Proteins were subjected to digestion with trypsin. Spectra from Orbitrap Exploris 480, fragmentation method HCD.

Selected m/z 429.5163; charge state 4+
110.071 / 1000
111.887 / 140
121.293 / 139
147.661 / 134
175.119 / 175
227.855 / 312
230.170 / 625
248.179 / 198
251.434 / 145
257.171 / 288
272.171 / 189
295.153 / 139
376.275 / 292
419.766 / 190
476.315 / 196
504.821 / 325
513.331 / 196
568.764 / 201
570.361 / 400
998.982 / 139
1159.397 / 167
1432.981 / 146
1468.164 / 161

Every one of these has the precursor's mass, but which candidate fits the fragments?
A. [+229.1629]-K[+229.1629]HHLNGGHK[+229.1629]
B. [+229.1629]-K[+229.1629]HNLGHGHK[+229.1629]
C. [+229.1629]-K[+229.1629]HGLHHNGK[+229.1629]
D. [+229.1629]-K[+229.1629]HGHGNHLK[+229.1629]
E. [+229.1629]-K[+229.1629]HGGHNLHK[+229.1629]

(B)
Ion types: b and y; matched: 4 for A, 7 for B, 1 for C, 1 for D and 4 for E.

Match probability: 0.99
Fragment matches:
mz,ion
110.07,immonium H
230.17,whole tag
257.17,y2^2
376.28,y1
419.77,b3^2
476.32,b4^2
504.82,b5^2
513.33,y2
570.36,y3